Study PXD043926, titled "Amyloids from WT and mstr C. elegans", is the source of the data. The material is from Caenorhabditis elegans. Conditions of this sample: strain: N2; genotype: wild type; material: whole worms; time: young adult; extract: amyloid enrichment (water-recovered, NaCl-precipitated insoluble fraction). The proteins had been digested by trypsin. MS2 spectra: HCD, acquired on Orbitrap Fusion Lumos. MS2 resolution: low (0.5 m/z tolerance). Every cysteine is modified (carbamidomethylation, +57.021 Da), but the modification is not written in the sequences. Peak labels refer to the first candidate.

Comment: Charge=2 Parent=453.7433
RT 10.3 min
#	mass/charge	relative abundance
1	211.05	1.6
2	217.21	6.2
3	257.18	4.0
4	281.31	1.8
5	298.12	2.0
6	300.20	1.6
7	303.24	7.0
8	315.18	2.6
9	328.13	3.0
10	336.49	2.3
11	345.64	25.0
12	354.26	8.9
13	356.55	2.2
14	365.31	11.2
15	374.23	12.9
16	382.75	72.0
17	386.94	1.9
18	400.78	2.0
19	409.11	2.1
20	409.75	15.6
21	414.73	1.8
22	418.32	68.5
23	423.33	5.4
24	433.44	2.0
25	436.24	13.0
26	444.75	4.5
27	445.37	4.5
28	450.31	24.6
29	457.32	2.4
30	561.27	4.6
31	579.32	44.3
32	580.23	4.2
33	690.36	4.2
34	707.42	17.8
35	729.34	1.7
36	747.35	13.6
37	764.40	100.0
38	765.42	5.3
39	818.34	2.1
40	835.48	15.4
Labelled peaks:
mz,ion
303.24,y2
450.31,y3
579.32,y4
707.42,y5
354.26,y5++
764.40,y6
382.75,y6++
835.48,y7
418.32,y7++
328.13,b4
457.32,b5
561.27,y4-H2O
690.36,y5-NH3
747.35,y6-NH3
818.34,y7-NH3
444.75,parent-H2O++
580.23,y4 isotope
765.42,y6 isotope
Rank 1: AAGQEFKR
Posterior probability: 99%
Modified residues: none; Elemental formula: C39H63N13O12; Calculated mass: 905.4719 Da; Precursor error: +0.1 ppm; Matched intensity: 77%; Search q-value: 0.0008; Precursor neutral mass: 905.472 Da; Order not fixed by the main ion series: K7-R8